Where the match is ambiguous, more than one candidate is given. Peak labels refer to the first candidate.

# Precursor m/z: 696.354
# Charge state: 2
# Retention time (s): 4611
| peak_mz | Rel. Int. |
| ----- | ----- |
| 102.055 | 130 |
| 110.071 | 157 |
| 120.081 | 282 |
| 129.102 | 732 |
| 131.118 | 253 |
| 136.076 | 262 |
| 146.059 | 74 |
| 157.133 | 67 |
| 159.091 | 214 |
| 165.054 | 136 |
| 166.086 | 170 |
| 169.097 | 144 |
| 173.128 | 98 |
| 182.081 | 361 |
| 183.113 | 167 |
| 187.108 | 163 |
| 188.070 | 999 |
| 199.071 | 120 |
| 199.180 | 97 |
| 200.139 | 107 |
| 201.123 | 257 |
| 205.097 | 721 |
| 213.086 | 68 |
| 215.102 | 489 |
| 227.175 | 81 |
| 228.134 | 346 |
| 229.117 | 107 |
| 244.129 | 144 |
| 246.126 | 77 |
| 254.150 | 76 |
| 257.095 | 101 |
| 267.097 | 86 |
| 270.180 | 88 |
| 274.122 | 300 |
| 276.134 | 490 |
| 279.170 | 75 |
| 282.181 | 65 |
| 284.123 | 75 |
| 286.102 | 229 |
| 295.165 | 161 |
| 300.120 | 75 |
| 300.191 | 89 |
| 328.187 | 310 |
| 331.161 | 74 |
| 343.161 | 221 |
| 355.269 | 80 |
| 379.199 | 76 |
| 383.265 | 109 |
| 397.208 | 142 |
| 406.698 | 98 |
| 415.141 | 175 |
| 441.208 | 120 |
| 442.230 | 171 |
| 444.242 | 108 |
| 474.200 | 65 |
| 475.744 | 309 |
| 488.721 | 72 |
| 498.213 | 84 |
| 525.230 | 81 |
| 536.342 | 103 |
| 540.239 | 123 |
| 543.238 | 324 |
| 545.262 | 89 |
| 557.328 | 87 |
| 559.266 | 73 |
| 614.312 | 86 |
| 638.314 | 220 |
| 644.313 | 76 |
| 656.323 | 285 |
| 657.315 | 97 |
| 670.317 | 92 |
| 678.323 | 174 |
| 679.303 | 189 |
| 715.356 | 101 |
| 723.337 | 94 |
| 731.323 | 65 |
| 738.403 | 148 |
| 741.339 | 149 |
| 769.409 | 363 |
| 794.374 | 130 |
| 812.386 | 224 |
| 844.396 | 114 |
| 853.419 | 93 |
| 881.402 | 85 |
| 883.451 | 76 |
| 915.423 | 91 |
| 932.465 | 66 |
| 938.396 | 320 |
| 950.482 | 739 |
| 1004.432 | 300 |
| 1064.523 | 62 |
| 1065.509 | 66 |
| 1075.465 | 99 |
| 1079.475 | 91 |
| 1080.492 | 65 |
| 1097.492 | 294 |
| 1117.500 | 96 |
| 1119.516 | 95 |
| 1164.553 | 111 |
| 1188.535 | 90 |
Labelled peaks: 182.081 is y1, 295.165 is y2, 536.342 is y4, 738.403 is y6, 950.482 is y8, 475.744 is y8^2, 1064.523 is y9, 215.102 is b2, 328.187 is b3, 442.230 is b4, 741.339 is b7, 932.465 is y8-18, 638.314 is y11-17^2, 723.337 is b7-18, 187.108 is a2, 300.191 is a3, 300.120 is internal PDS, 331.161 is internal SDK, 343.161 is internal DLN, 355.269 is internal KII, 444.242 is internal SDKI, 543.238 is internal PDSDK, 656.323 is internal PDSDKI, 136.076 is imm. Y
Best match: VDLNPDSDKIIY (prob. 99%)
Modifications: none | Calculated mass: 1390.6980 Da | Matched intensity: 29% | Order taken from the database: V1-D2, P5-D6, K9-I10

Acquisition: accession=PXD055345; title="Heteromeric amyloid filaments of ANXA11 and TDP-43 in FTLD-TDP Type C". The sample was taken from Homo sapiens. Experimental condition: material: prefrontal cortex, sarkosyl-insoluble filament extract; clinical group: FTLD-TDP type C; extract: sarkosyl-insoluble, chymotrypsin digest; fraction: 1. The protease here was chymotrypsin. The instrument was Q Exactive Plus, and the fragmentation method was HCD.